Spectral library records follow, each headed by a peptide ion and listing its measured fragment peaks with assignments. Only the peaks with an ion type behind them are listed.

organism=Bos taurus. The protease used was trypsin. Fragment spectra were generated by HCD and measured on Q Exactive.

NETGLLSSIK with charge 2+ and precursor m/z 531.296
147.113(0.45)[y(1)] 216.098(0.66)[a(2)] 226.082(0.21)[b(2)-H2O] 244.093(0.38)[b(2)]
260.197(0.23)[y(2)] 345.139(0.08)[b(3)] 347.228(0.09)[y(3)] 434.263(0.29)[y(4)]
547.350(0.31)[y(5)] 660.427(0.09)[y(6)] 717.451(0.62)[y(7)] 818.498(1.00)[y(8)]
Chance of being right: 0.99

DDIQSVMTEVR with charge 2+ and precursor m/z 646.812
175.119(0.15)[y(1)] 201.124(0.06)[internal DI-CO] 203.066(0.04)[a(2)] 216.098(0.05)[internal QS]
229.119(0.04)[internal DI] 231.062(0.17)[b(2)] 233.096(0.06)[internal MT] 242.150(0.15)[internal IQ]
274.187(0.16)[y(2)] 316.150(0.07)[a(3)] 344.145(0.15)[b(3)] 403.231(0.08)[y(3)]
466.239(0.15)[y(8)-H2O(2+)] 504.277(0.22)[y(4)] 559.237(0.04)[b(5)] 635.319(0.54)[y(5)]
640.295(0.04)[b(6)-H2O] 734.387(0.31)[y(6)] 821.419(1.00)[y(7)] 932.456(0.18)[y(8)-NH3]
949.478(0.51)[y(8)]
Chance of being right: 0.99

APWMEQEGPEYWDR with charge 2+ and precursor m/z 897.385
141.102(0.27)[a(2)] 159.091(0.47)[imm(W)] 169.097(0.27)[b(2)] 175.119(0.33)[y(1)]
355.175(0.44)[b(3)] 415.180(0.15)[internal PWM] 476.225(0.26)[y(3)] 486.217(0.17)[b(4)]
544.220(0.19)[internal PWME] 615.261(0.16)[b(5)] 639.286(0.21)[y(4)] 743.315(0.14)[b(6)]
861.865(0.26)[y(13)(2+)] 862.362(0.31)[y(13)(2+) iso1] 865.385(0.39)[y(6)] 872.364(0.18)[b(7)]
922.405(1.00)[y(7)] 929.377(0.19)[b(8)] 1051.456(0.49)[y(8)] 1162.483(0.15)[y(9)-NH3]
1179.506(0.39)[y(9)] 1308.547(0.53)[y(10)] 1439.588(0.46)[y(11)] 1625.669(0.21)[y(12)]
Chance of being right: 0.99